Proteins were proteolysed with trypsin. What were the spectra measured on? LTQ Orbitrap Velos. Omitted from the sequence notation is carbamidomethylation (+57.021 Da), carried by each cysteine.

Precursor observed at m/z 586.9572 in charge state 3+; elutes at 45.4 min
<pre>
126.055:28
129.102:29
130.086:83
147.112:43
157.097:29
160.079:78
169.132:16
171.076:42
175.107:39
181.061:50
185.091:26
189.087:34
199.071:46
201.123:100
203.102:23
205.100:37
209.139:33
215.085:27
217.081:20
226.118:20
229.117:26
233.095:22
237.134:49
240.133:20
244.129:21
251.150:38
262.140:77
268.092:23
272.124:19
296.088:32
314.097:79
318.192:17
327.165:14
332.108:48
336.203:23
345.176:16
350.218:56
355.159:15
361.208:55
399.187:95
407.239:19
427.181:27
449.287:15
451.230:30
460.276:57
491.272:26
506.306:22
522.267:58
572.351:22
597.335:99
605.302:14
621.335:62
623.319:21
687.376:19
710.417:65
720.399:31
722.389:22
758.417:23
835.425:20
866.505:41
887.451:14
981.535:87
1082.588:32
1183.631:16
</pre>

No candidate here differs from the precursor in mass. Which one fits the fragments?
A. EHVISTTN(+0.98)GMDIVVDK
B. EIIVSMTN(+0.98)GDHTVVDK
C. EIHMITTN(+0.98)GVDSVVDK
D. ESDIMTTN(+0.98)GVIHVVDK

Candidate D: ESDIMTTN(+0.98)GVIHVVDK. The matched b and y ions number 5 for A, 4 for B, 4 for C and 13 for D.

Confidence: secure
Marked peaks:
147.112 y1+
262.140 y2+
361.208 y3+
460.276 y4+
597.335 y5+
710.417 y6+
866.505 y8+
981.535 y9+
491.272 y9++
1082.588 y10+
1183.631 y11+
217.081 b2+
332.108 b3+
129.102 y1-H2O+
130.086 y1-NH3+
244.129 y2-H2O+
199.071 b2-H2O+
314.097 b3-H2O+
427.181 b4-H2O+
189.087 a2+
272.124 internal N(+0.98)GV
336.203 internal HVV
350.218 internal VIH
407.239 internal GVIH
449.287 internal VIHV
451.230 internal HVVD